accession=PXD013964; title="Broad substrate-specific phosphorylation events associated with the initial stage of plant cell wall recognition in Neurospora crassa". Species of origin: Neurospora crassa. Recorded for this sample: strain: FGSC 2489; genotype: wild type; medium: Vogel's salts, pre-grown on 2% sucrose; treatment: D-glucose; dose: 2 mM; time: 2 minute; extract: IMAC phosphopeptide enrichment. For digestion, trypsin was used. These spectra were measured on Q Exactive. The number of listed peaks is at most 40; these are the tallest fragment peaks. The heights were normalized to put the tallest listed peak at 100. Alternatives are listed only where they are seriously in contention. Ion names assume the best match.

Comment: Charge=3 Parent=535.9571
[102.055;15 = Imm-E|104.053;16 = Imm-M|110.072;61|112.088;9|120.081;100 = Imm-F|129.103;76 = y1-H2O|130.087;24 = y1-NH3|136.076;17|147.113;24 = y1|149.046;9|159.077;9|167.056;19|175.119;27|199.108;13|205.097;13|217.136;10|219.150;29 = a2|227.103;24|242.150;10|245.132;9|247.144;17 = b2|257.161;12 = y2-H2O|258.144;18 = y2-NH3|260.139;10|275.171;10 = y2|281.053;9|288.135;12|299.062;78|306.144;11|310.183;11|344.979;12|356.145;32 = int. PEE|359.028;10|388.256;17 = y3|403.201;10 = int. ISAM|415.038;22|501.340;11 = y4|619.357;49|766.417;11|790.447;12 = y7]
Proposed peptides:
1. VFTPEEISAMILQK (confidence 0.90)
Mods: none; Theoretical neutral mass: 1604.8484 Da; Precursor error: +0.7 ppm; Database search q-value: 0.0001; Protein: Heat shock 70 kDa protein (hsps-1, Q01233); Protein positions: 111-124; Protein's organism: Neurospora crassa; Precursor neutral mass: 1604.849 Da; Order taken from the database: V1-F2, T3-I7, S8-M10